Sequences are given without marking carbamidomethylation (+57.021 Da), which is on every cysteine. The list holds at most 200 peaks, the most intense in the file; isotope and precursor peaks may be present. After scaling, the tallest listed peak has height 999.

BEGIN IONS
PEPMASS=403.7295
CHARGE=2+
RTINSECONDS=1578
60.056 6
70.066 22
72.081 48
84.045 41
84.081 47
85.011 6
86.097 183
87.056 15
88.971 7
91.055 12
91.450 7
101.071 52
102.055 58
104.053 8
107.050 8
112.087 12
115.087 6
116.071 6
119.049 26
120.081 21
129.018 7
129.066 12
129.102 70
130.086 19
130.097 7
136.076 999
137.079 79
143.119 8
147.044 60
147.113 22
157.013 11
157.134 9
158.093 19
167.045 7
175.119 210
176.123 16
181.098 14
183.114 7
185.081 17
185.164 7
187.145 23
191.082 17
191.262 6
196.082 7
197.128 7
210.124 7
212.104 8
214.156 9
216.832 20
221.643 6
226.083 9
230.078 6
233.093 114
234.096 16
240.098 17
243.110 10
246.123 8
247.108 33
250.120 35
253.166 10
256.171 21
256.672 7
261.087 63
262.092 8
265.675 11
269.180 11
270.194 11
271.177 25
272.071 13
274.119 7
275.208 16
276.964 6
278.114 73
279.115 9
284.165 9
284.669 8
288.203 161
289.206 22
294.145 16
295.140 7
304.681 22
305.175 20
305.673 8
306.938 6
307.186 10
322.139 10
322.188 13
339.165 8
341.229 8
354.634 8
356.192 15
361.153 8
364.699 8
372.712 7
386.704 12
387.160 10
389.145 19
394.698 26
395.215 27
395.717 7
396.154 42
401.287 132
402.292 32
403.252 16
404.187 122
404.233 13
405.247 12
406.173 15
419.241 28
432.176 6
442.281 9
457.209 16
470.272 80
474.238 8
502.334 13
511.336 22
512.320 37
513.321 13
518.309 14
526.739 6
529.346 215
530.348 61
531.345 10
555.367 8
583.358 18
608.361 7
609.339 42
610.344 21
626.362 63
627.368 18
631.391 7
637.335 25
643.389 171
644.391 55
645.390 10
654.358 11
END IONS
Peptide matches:
#1 YGGGIALR	strong, 85%
#2 YGGGAILR	very weak, 5%
The peaks leave doubt about the order of one residue pair.
Modifications: none; Formula: C36H59N11O10; Error: -0.2 ppm; Protein's organism: Craspedostauros australis; Stretches of unproven order: G4-A6
Matched peaks (top candidate): 175.12 = y1, 288.20 = y2, 529.35 = y5, 643.39 = y7, 278.11 = b3, 158.09 = y1-NH3, 270.19 = y2-H2O, 271.18 = y2-NH3, 341.23 = y3-H2O, 512.32 = y5-NH3, 626.36 = y7-NH3, 250.12 = a3, 395.22 = parent-NH3++, 86.10 = immonium L/I, 112.09 = immonium R-NH3, 136.08 = immonium Y, 137.08 = immonium Y M+1, 176.12 = y1 M+1, 279.12 = b3 M+1, 289.21 = y2 M+1, 395.72 = parent-NH3++ M+1, 513.32 = y5-NH3 M+1, 530.35 = y5 M+1, 627.37 = y7-NH3 M+1, 644.39 = y7 M+1, 645.39 = y7 M+2

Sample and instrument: Digestion enzyme: trypsin. Instrument = Q Exactive HF.